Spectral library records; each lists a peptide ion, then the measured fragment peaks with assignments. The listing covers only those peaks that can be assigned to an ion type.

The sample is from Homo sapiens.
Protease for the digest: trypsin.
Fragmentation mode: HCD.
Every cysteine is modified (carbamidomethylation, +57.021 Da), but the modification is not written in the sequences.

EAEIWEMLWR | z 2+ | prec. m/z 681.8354
{159.093, 12.7} <immonium W>
{173.094, 13.4} <a(2)>
{175.120, 11.2} <y(1)>
{183.078, 20.3} <b(2)-H2O>
{201.089, 17.0} <b(2)>
{215.141, 5.0} <internal EI-CO>
{243.136, 3.7} <internal EI>
{272.179, 2.2} <internal IW-CO>
{300.173, 3.7} <internal IW>
{312.121, 18.9} <b(3)-H2O>
{316.131, 6.7} <internal WE>
{330.132, 28.6} <b(3)>
{344.174, 5.7} <y(2)-NH3>
{361.201, 15.6} <y(2)>
{415.224, 2.4} <a(4)>
{425.205, 6.1} <b(4)-H2O>
{429.216, 2.6} <internal EIW>
{443.218, 2.6} <b(4)>
{447.174, 3.3} <internal WEM>
{452.216, 3.4} <y(6)-NH3(2+)>
{460.727, 2.0} <y(6)(2+)>
{474.286, 10.6} <y(3)>
{560.257, 1.9} <internal IWEM>
{605.328, 29.9} <y(4)>
{611.286, 7.3} <b(5)-H2O>
{716.358, 4.0} <y(5)-H2O>
{734.370, 49.2} <y(5)>
{740.329, 2.4} <b(6)-H2O>
{903.429, 2.1} <y(6)-NH3>
{920.452, 100.0} <y(6)>
{1033.537, 24.7} <y(7)>
{1162.581, 11.8} <y(8)>
Chance of being right: 0.99

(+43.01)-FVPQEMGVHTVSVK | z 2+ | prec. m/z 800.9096
{101.071, 11.0} <immonium Q>
{120.081, 8.1} <immonium F>
{129.102, 5.6} <y(1)-H2O>
{130.086, 3.9} <y(1)-NH3>
{147.112, 7.9} <y(1)>
{163.086, 16.9} <a(1)>
{173.128, 6.0} <internal TV-CO>
{191.081, 54.8} <b(1)>
{201.123, 4.6} <internal TV>
{226.118, 17.3} <internal PQ>
{290.149, 8.7} <b(2)>
{333.212, 7.3} <y(3)>
{355.160, 14.3} <internal PQE>
{486.200, 4.5} <internal PQEM>
{647.335, 5.7} <y(12)-H2O(2+)>
{656.338, 100.0} <y(12)(2+)>
{670.387, 7.3} <y(6)>
{705.872, 7.6} <y(13)(2+)>
{826.475, 8.9} <y(8)>
{957.516, 8.9} <y(9)>
{1086.558, 13.5} <y(10)>
{1311.669, 34.4} <y(12)>
Chance of being right: 0.99